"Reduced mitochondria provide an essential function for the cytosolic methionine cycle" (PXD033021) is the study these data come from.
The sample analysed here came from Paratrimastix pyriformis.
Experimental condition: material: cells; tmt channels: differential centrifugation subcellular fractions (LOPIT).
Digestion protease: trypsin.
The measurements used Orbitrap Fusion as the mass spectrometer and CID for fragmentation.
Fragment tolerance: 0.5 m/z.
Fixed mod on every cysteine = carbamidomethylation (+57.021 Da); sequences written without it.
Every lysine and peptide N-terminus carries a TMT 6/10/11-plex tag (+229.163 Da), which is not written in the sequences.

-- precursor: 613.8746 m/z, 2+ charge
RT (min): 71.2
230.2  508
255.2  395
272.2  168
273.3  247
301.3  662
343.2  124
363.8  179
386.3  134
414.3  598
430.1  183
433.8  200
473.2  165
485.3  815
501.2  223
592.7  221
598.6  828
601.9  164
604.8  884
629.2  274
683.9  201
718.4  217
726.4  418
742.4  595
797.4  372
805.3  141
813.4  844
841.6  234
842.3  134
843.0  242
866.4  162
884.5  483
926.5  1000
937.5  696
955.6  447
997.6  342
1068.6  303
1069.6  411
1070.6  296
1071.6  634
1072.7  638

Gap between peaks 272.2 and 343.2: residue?
Spacing 71.0 -> alanine (A), residue mass 71.0.

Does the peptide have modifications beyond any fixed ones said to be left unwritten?
No, nothing to report.

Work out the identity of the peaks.
272.2: y2; 273.3: a1; 301.3: b1; 343.2: y3; 386.3: a2; 414.3: b2; 430.1: y4; 485.3: b3; 501.2: y5; 598.6: b4; 604.8: precursor-H2O^2; 629.2: y6; 726.4: b5; 742.4: y7; 797.4: b6; 813.4: y8; 866.4: b7-H2O; 884.5: b7; 926.5: y9; 937.5: b8-H2O; 955.6: b8

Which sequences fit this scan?
ALALQASAPR
Probability correct: 99%